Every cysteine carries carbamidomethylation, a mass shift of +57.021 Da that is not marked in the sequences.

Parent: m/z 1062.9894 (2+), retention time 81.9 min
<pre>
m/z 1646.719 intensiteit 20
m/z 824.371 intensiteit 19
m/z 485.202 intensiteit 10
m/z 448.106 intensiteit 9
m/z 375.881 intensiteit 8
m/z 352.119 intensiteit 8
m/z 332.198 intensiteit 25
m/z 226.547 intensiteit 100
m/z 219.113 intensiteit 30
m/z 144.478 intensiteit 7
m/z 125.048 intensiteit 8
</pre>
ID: AFIFPGQGSQYSGMASDFSK
How sure: 60%
Interpreted peaks: y16 1646.719, b2 219.113, b3 332.198, y8-H2O 824.371

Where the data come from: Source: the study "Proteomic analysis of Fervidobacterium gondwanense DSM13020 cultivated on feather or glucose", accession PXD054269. Organism of origin: Fervidobacterium gondwanense DSM 13020. Conditions of this sample: strain: DSM 13020; genome: CP126501. The enzyme used for digestion was trypsin. Analysis was carried out on Orbitrap Exploris 480.